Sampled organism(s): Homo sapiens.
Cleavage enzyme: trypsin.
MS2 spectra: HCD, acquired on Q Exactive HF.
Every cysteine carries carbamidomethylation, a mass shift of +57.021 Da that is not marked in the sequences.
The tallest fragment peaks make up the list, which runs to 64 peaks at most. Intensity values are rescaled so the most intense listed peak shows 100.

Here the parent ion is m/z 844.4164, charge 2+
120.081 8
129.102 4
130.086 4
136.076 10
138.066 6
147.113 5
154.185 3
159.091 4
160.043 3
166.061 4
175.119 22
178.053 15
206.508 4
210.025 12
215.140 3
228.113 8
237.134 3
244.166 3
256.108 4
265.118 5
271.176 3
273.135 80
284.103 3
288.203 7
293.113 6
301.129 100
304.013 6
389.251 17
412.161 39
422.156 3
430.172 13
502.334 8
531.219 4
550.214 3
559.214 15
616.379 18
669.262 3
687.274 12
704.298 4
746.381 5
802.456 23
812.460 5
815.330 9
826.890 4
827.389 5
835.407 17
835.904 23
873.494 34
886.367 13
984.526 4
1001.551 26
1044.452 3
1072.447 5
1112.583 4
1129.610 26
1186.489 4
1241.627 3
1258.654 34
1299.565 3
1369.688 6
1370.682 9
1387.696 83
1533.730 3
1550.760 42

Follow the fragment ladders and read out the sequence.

The neutral mass calculated from the precursor m/z 844.4164 and charge 2+ is 1686.818 Da.

The y ladder begins at 19.018 (water plus a proton) and is read from the C-terminus:
y1 175.119: +156.101 = R
y2 288.203: +113.084 = L/I
y3 389.251: +101.048 = T
y4 502.334: +113.083 = L/I
y5 616.379: +114.045 = N
y6 802.456: +186.077 = W
y7 873.494: +71.038 = A
y8 1001.551: +128.057 = Q
y9 1129.610: +128.059 = Q
y10 1258.654: +129.044 = E
y11 1387.696: +129.042 = E
y12 1550.760: +163.064 = Y
From the final y ion to the full peptide (MH+): 137.07 = H

b ions read from the N-terminal end; the starting point is a proton (1.007):
b2 301.129: +300.122 = a gap that fits H + Y, or N + W (order open)
b3 430.172: +129.043 = E
b4 559.214: +129.042 = E
b5 687.274: +128.060 = Q
b6 815.330: +128.056 = Q
b7 886.367: +71.037 = A
b8 1072.447: +186.080 = W
b9 1186.489: +114.042 = N
b10 1299.565: +113.076 = L/I
The whole peptide (MH+ - H2O) lies 370.25 above the last b ion, matching residues not identified by this step

HYEEQQAWNITLR, calculated mass 1686.811 Da, is the peptide that was matched. Caveat: nothing in these steps tells L from I.

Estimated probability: 0.99
Peak annotations:
| m/z | ion |
|---|---|
| 136.08 | imm(Y) |
| 159.09 | imm(W) |
| 175.12 | y1 |
| 215.14 | internal IT |
| 265.12 | internal YE-CO |
| 271.18 | y2-NH3 |
| 273.14 | a2 |
| 288.20 | y2 |
| 293.11 | internal YE |
| 301.13 | b2 |
| 389.25 | y3 |
| 412.16 | b3-H2O |
| 422.16 | internal YEE |
| 430.17 | b3 |
| 502.33 | y4 |
| 531.22 | a4 |
| 550.21 | internal YEEQ |
| 559.21 | b4 |
| 616.38 | y5 |
| 669.26 | b5-H2O |
| 687.27 | b5 |
| 802.46 | y6 |
| 815.33 | b6 |
| 835.41 | precursor-H2O^2 |
| 835.90 | precursor-NH3^2 |
| 873.49 | y7 |
| 886.37 | b7 |
| 984.53 | y8-NH3 |
| 1001.55 | y8 |
| 1044.45 | a8 |
| 1072.45 | b8 |
| 1112.58 | y9-NH3 |
| 1129.61 | y9 |
| 1186.49 | b9 |
| 1241.63 | y10-NH3 |
| 1258.65 | y10 |
| 1299.57 | b10 |
| 1369.69 | y11-H2O |
| 1370.68 | y11-H2O+i |
| 1387.70 | y11 |
| 1533.73 | y12-NH3 |
| 1550.76 | y12 |